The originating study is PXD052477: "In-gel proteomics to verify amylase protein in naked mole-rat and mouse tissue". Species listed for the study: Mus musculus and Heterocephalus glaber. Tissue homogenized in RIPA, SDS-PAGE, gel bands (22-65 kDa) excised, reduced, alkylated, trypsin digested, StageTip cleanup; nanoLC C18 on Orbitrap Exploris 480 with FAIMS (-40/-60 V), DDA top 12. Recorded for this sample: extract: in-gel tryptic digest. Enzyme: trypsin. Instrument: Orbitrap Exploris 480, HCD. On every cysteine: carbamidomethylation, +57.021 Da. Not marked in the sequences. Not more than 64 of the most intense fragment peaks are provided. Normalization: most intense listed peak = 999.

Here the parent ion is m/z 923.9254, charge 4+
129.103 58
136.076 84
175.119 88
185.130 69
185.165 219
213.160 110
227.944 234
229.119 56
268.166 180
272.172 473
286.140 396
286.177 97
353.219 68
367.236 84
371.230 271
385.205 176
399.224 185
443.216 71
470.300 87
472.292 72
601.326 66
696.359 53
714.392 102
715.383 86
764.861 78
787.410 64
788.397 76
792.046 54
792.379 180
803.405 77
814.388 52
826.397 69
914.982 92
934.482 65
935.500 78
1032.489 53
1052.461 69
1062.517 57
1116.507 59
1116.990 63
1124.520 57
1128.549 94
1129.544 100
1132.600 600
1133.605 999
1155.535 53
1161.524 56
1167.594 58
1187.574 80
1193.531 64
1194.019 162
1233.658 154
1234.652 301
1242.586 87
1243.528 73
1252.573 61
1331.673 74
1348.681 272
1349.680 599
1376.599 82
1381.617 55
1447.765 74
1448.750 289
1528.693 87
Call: VLDDVGKNTPQYMESMEQVFEQCQQFEEKR (prob. 0.90)
Modified residues: only the fixed ones | Bonds covered: 10 of 29 | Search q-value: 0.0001 | Observed mass: 3691.672 Da
Matched peaks: 175.12 -> y1, 1124.52 -> y8, 1252.57 -> y9, 1381.62 -> y10, 1528.69 -> y11, 764.86 -> y11^2+, 814.39 -> y12^2+, 1116.51 -> y17^2+, 213.16 -> b2, 443.22 -> b4, 1167.59 -> b11, 185.17 -> a2, 136.08 -> Imm-Y
Likely co-fragmented peptide: LDGLVDTPTGYIESLPR, charge 2, m/z 923.49; its peaks: 229.12 -> b2, 272.17 -> y2, 286.14 -> b3, 399.22 -> b4, 472.29 -> y4, 1132.60 -> y10, 1233.66 -> y11, 1348.68 -> y12